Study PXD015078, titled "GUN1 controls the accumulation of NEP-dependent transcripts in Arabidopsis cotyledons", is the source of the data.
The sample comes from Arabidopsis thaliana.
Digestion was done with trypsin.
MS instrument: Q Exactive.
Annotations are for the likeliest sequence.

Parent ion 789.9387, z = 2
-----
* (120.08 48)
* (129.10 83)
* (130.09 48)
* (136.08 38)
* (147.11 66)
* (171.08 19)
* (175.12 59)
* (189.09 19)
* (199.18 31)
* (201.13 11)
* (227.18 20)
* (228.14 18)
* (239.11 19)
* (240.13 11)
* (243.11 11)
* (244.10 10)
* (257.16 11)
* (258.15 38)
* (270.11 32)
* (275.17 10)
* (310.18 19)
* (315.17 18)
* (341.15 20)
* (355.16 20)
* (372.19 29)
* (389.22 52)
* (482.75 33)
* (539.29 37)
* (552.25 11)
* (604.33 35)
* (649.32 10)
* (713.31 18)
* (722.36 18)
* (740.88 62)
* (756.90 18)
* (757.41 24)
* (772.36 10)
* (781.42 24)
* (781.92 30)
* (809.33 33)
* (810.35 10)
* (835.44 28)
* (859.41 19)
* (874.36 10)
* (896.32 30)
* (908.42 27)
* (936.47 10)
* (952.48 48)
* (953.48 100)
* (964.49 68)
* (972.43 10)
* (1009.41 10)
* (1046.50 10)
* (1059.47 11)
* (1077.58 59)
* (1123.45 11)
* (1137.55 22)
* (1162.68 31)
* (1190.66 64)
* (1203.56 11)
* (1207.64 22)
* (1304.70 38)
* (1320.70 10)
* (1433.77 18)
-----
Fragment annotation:
147.11 y1
275.17 y2
389.22 y3
722.36 b6
835.44 b7
964.49 b8
482.75 b8 2+
1077.58 b9
539.29 b9 2+
1190.66 b10
1304.70 b11
129.10 y1-H2O
130.09 y1-NH3
257.16 y2-H2O
258.15 y2-NH3
372.19 y3-NH3
781.42 precursor-NH3 2+
781.92 precursor-NH3 2+ M+1
Candidate peptides:
#1 GHREELIELINQK (confidence 99%)
Error: +6.5 ppm
Matched intensity: 41%
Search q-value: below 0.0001
Residues the ladder does not order: G1-L6